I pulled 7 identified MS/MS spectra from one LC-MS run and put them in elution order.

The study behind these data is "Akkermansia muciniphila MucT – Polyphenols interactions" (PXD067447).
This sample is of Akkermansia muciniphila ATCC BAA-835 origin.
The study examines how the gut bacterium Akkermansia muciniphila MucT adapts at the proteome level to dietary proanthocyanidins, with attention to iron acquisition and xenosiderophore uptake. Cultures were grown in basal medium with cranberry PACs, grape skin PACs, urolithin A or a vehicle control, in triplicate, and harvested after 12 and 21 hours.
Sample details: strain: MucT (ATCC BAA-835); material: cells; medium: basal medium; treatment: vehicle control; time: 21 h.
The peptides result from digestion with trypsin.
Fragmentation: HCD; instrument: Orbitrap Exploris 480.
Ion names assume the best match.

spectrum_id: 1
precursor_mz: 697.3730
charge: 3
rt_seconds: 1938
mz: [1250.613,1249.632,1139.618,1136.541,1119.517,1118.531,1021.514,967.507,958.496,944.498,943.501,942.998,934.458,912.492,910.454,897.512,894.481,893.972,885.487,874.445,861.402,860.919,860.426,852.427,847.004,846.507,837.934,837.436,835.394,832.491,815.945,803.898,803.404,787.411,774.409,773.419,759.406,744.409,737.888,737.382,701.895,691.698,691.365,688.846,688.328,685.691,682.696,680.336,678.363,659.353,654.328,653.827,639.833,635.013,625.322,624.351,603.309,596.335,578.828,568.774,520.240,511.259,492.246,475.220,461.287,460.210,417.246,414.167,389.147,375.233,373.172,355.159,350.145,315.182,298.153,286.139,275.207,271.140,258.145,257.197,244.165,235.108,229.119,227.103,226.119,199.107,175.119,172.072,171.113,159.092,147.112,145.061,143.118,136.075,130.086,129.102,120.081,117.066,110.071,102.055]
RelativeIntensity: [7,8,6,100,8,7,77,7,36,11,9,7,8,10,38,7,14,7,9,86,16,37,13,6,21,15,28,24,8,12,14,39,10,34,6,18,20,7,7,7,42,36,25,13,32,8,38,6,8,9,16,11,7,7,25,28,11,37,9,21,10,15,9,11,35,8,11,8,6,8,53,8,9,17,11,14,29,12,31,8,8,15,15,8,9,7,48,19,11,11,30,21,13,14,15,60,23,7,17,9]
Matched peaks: 102.055 -> imm. E | 120.081 -> imm. F | 175.119 -> y1 | 417.246 -> y3 | 460.210 -> b4 | 578.828 -> y11 2+ | 596.335 -> y16 3+ | 603.309 -> y5 | 659.353 -> b12 2+ | 688.328 -> b6 | 691.365 -> p-H2O 3+ | 691.698 -> p-NH3 3+ | 701.895 -> y13 2+ | 744.409 -> b14 2+ | 759.406 -> y14 2+ | 773.419 -> y7 | 815.945 -> y15 2+ | 835.394 -> b7 | 837.436 -> b16 2+ | 837.934 -> b16 2+ isotope | 885.487 -> y16-NH3 2+ | 893.972 -> b17 2+ | 894.481 -> b17 2+ isotope | 912.492 -> y8-NH3 | 934.458 -> b8 | 942.998 -> y17-NH3 2+ | 943.501 -> y17-NH3 2+ isotope | 958.496 -> b18 2+ | 1139.618 -> y11-NH3
Peptide call: TSDRIDFVGGIRGLGELER, confident, 99%
Mods: none
Molecular formula: C89H148N28O30
Share of listed intensity explained: 28%
Protein: DUF1015 domain-containing protein (Amuc_0704, B2UQ06)
Position in protein: 347-365
Precursor neutral mass: 2089.097 Da
Probable co-eluting peptide: SGLDFSYYWKK (2+, m/z 697.34): 145.061 -> b2 | 147.112 -> y1 | 258.145 -> b3 | 275.207 -> y2 | 373.172 -> b4 | 461.287 -> y3 | 520.240 -> b5 | 624.351 -> y4 | 787.411 -> y5 | 874.445 -> y6 | 1021.514 -> y7 | 1136.541 -> y8 | 1249.632 -> y9

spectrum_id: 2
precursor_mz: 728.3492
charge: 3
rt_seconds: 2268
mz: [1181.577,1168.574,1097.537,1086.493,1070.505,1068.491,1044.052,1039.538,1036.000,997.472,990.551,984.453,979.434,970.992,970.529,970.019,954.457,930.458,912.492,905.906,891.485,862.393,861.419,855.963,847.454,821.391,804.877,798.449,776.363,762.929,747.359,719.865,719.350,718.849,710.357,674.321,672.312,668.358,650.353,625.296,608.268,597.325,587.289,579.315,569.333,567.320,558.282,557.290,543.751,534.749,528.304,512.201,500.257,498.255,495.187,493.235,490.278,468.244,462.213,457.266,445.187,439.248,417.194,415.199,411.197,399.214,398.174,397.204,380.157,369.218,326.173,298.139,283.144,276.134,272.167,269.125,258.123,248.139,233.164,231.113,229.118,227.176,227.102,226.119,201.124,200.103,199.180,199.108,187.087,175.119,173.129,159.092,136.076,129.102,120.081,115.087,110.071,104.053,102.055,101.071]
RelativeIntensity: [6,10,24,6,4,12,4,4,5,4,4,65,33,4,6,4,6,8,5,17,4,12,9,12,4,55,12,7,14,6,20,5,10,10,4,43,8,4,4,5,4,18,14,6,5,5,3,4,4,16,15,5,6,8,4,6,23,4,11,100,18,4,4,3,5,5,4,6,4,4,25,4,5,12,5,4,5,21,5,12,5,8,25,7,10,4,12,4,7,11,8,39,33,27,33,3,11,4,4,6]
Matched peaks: 101.071 -> a1 | 110.071 -> imm. H | 120.081 -> imm. F | 136.076 -> imm. Y | 159.092 -> imm. W | 175.119 -> y1 | 201.124 -> int. LD-CO | 229.118 -> int. LD | 248.139 -> a2 | 258.123 -> b2-H2O | 269.125 -> int. PGN | 276.134 -> b2 | 399.214 -> y3 | 411.197 -> y7 2+ | 415.199 -> int. WLD | 445.187 -> b3-NH3 | 462.213 -> b3 | 500.257 -> y4 | 557.290 -> b4-H2O | 587.289 -> y5 | 672.312 -> b5-H2O | 674.321 -> y6 | 718.849 -> y13 2+ | 719.350 -> y13 2+ isotope | 804.877 -> y15 2+ | 821.391 -> y7 | 861.419 -> y16 2+ | 954.457 -> y17 2+ | 984.453 -> y8 | 1068.491 -> b10-H2O | 1086.493 -> b10 | 1097.537 -> y9 | 1168.574 -> y10 | 1181.577 -> b11-H2O
Peptide call: QFWLDGPGNALYFSSTSHR, confident, 99%
Mods: none
Molecular formula: C100H139N27O29
Share of listed intensity explained: 46%
Protein: PDZ domain-containing protein (Amuc_0119, B2ULS0)
Position in protein: 266-284
Precursor neutral mass: 2182.026 Da

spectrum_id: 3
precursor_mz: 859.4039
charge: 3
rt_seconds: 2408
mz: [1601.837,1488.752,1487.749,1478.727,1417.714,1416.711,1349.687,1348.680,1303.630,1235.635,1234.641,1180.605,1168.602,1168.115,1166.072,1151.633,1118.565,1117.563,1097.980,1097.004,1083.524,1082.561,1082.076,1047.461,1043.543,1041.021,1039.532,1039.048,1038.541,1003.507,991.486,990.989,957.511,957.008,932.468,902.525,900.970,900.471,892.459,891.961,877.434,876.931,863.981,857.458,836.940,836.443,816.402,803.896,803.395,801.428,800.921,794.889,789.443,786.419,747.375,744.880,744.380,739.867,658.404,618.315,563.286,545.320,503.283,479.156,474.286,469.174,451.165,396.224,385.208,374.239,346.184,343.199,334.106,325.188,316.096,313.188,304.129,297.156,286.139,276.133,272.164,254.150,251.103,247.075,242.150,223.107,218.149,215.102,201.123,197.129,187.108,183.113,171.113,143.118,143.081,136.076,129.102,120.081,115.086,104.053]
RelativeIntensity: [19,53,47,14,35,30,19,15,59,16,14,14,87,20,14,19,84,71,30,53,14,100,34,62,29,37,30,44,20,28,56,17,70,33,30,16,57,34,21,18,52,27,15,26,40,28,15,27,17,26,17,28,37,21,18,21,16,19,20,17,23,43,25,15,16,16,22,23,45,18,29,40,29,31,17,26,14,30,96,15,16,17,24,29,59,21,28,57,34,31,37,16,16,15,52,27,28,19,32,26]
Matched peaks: 104.053 -> imm. M | 120.081 -> imm. F | 136.076 -> imm. Y | 247.075 -> b2 | 316.096 -> b3-H2O | 334.106 -> b3 | 346.184 -> y3 | 474.286 -> y4 | 479.156 -> b4-H2O | 545.320 -> y5 | 658.404 -> y6 | 789.443 -> y7 | 794.889 -> y15-NH3 2+ | 803.395 -> y15 2+ | 803.896 -> y15 2+ isotope | 876.931 -> y16 2+ | 877.434 -> y16 2+ isotope | 902.525 -> y8 | 990.989 -> y18 2+ | 1234.641 -> y12 | 1235.635 -> y12 isotope | 1348.680 -> y13 | 1349.687 -> y13 isotope
Peptide call: MDSYVDLFQENGGSMIMIAKGNR, probable, 90%
Mods: none
Molecular formula: C109H174N30O36S3
Share of listed intensity explained: 18%
Protein: Fumarate hydratase class I (Amuc_2144, B2UPS4)
Position in protein: 443-465
Precursor neutral mass: 2575.190 Da
Probable co-eluting peptide: AAVTASYLQAIALWNAGKEDEGVAK (3+, m/z 859.46): 143.081 -> b2 | 218.149 -> y2 | 242.150 -> b3 | 343.199 -> b4 | 374.239 -> y4 | 503.283 -> y5 | 618.315 -> y6 | 932.468 -> y9 | 1003.507 -> y10 | 1303.630 -> y12 | 1416.711 -> y13 | 1487.749 -> y14

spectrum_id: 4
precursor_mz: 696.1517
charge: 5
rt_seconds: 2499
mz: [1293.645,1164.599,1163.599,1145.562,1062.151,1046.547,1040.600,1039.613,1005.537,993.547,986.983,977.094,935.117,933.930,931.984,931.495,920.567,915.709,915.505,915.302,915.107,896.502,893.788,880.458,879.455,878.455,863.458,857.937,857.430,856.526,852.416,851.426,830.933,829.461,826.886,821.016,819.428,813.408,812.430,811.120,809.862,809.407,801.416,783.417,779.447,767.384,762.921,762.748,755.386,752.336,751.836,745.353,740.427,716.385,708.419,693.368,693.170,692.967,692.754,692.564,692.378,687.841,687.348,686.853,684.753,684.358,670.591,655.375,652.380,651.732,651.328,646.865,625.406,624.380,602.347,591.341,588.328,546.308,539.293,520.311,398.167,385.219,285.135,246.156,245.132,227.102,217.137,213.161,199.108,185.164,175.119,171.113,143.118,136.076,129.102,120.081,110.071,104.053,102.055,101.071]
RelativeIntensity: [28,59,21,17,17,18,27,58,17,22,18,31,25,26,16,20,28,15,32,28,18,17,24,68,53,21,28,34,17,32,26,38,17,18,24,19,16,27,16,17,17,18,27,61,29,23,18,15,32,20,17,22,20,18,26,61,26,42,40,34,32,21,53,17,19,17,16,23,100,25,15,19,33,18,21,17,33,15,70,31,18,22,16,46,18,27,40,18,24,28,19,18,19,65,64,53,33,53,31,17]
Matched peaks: 101.071 -> imm. Q | 102.055 -> imm. E | 104.053 -> imm. M | 110.071 -> imm. H | 120.081 -> imm. F | 129.102 -> y1-H2O | 136.076 -> imm. Y | 285.135 -> b2 | 520.311 -> y9 2+ | 591.341 -> y11 2+ | 602.347 -> y5 | 646.865 -> y12-NH3 2+ | 655.375 -> y12 2+ | 692.564 -> p-H2O 5+ | 692.754 -> p-NH3 5+ | 716.385 -> y6 | 740.427 -> y14 2+ | 745.353 -> b13 2+ | 755.386 -> b6 | 812.430 -> y7-NH3 | 826.886 -> b14 2+ | 829.461 -> y7 | 863.458 -> y16 2+ | 933.930 -> b16 2+ | 1039.613 -> y9
Peptide call: HFLEDIKDGVYDGYVDMGIQAAPILNPAMRK, probable, 90%
Mods: none
Molecular formula: C156H242N40O46S2
Share of listed intensity explained: 27%
Protein: 2-alkenal reductase (Amuc_0669, B2UPX1)
Position in protein: 240-270
Precursor neutral mass: 3475.722 Da

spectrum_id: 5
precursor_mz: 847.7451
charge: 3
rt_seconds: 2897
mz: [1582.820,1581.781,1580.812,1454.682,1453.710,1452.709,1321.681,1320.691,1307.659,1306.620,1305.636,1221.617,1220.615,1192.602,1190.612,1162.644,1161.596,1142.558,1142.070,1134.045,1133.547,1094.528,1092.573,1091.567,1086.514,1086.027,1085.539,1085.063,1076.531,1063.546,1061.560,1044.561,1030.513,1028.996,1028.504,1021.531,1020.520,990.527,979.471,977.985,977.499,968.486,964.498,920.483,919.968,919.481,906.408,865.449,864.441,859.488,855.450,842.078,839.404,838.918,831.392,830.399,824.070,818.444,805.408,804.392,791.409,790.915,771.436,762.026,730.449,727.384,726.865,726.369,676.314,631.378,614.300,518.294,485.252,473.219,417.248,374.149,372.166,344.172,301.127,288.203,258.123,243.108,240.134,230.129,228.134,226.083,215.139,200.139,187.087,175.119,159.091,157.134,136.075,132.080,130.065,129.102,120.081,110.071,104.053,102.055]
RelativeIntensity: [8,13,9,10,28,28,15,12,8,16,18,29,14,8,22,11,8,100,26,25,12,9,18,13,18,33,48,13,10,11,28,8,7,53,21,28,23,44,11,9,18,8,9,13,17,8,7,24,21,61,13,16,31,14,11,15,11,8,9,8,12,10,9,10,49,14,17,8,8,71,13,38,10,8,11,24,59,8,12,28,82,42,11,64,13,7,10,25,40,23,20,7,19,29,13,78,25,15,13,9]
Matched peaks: 102.055 -> imm. E | 104.053 -> imm. M | 120.081 -> imm. F | 159.091 -> imm. W | 175.119 -> y1 | 215.139 -> int. LT | 230.129 -> a2 | 258.123 -> b2 | 288.203 -> y2 | 417.248 -> y3 | 518.294 -> y4 | 631.378 -> y5 | 676.314 -> b11 2+ | 726.865 -> y12 2+ | 730.449 -> y6 | 790.915 -> y13 2+ | 842.078 -> p-NH3 3+ | 859.488 -> y7 | 919.481 -> y15 2+ | 968.486 -> y16-NH3 2+ | 990.527 -> y8 | 1028.504 -> y17 2+ | 1061.560 -> y9 | 1076.531 -> y18-NH3 2+ | 1133.547 -> y19-H2O 2+ | 1134.045 -> y19-NH3 2+ | 1142.558 -> y19 2+ | 1190.612 -> y10 | 1305.636 -> y11 | 1452.709 -> y12 | 1453.710 -> y12 isotope | 1580.812 -> y13
Peptide call: AWDLCDEKKFDEAMEVLTELR, probable, 90%
Mods: none
Molecular formula: C111H173N27O37S2
Share of listed intensity explained: 43%
Protein: Uncharacterized protein (CXU09_02215, A0AAP8NNJ9)
Position in protein: 329-349
Precursor neutral mass: 2540.213 Da

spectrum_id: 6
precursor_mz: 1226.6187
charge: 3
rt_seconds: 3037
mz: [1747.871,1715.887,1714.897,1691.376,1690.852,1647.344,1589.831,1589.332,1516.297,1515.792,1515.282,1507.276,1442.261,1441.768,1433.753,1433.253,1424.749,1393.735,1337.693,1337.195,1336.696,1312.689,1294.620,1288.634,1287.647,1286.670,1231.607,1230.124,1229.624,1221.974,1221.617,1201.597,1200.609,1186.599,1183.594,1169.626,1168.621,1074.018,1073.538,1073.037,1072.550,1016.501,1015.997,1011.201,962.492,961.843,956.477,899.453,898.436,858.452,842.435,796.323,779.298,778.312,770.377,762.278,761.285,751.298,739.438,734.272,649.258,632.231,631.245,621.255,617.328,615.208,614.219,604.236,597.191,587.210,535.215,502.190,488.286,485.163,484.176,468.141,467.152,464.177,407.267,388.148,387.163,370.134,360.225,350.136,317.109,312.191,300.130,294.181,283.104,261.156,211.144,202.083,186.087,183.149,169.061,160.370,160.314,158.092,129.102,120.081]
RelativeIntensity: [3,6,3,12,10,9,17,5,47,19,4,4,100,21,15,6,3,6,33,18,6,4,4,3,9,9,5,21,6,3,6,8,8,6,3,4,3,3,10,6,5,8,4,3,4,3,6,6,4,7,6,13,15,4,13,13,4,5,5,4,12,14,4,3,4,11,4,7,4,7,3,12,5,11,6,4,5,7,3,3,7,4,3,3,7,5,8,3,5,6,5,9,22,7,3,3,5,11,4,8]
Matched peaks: 120.081 -> imm. F | 129.102 -> y1-H2O | 158.092 -> a2 | 169.061 -> b2-NH3 | 186.087 -> b2 | 261.156 -> y2 | 283.104 -> b3-NH3 | 294.181 -> int. PIT-H2O | 300.130 -> b3 | 312.191 -> int. PIT | 317.109 -> int. NSD | 350.136 -> int. SDF | 360.225 -> y3 | 370.134 -> b4-NH3 | 387.163 -> b4 | 388.148 -> int. ANSD | 464.177 -> int. NSDF | 484.176 -> b5-H2O | 485.163 -> b5-NH3 | 488.286 -> y4 | 502.190 -> b5 | 617.328 -> y5 | 631.245 -> b6-H2O | 632.231 -> b6-NH3 | 649.258 -> b6 | 778.312 -> b7-H2O | 779.298 -> b7-NH3 | 796.323 -> b7 | 842.435 -> y8 | 899.453 -> y9 | 956.477 -> y10 | 1015.997 -> y20 2+ | 1016.501 -> y20 2+ isotope | 1072.550 -> y21 2+ | 1183.594 -> y12-NH3 | 1200.609 -> y12 | 1229.624 -> y24 2+ | 1287.647 -> y13 | 1336.696 -> y26 2+ | 1337.195 -> y26 2+ isotope | 1337.693 -> y26 2+ 2nd isotope | 1433.253 -> y28-NH3 2+ | 1433.753 -> y28-NH3 2+ isotope | 1441.768 -> y28 2+ | 1515.282 -> y29 2+ | 1714.897 -> y17 | 1715.887 -> y17 isotope
Peptide call: NANSDFFPITISNILSNDGTRLSPFGGPGAEQVNK, confident, 99%
Mods: none
Molecular formula: C161H249N45O54
Share of listed intensity explained: 45%
Precursor neutral mass: 3676.834 Da

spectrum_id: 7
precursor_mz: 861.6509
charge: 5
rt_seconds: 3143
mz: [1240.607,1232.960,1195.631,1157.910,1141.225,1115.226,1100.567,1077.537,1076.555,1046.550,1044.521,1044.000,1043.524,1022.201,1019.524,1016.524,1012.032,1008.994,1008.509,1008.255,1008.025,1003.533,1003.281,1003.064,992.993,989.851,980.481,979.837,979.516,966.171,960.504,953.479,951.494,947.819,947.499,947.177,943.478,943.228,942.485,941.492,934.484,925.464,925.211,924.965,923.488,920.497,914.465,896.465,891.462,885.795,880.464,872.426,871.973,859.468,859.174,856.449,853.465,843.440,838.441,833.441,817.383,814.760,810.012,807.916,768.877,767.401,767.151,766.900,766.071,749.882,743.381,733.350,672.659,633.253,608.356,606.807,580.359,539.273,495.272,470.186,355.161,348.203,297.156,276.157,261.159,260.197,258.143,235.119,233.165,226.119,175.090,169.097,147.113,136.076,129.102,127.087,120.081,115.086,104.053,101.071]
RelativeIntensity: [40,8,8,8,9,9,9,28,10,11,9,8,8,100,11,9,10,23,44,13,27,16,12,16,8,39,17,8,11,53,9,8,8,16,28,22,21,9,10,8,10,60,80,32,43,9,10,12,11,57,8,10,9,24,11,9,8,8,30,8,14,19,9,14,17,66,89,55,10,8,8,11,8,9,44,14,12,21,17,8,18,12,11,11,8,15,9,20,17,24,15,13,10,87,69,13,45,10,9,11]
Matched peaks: 101.071 -> imm. Q | 104.053 -> imm. M | 120.081 -> imm. F | 129.102 -> y1-H2O | 136.076 -> imm. Y | 147.113 -> y1 | 226.119 -> int. PAG | 233.165 -> a2 | 258.143 -> y2-H2O | 261.159 -> b2 | 276.157 -> y2 | 297.156 -> int. PAGA | 348.203 -> int. LPH | 355.161 -> int. PQE | 470.186 -> int. PQED | 495.272 -> b4 | 539.273 -> b9 2+ | 580.359 -> a5 | 608.356 -> b5 | 633.253 -> int. PQEDY | 733.350 -> b13 2+ | 768.877 -> b14 2+ | 814.760 -> y22 3+ | 838.441 -> y23 3+ | 885.795 -> y25 3+ | 896.465 -> b17 2+ | 923.488 -> y26 3+ | 947.177 -> y27 3+ | 966.171 -> y28 3+ | 989.851 -> y29 3+ | 1016.524 -> y9-H2O | 1022.201 -> y30 3+ | 1076.555 -> y31 3+ | 1077.537 -> b9 | 1157.910 -> y33 3+ | 1232.960 -> y35 3+ | 1240.607 -> b10
Peptide call: FLPHIPQEDYPAGALAAAFFIASGVRGMERGTLSSVRDEK, probable, 90%
Mods: none
Molecular formula: C193H299N53O57S
Share of listed intensity explained: 47%
Protein: Tryptophanase (Amuc_1995, B2UP35)
Position in protein: 365-404
Precursor neutral mass: 4303.218 Da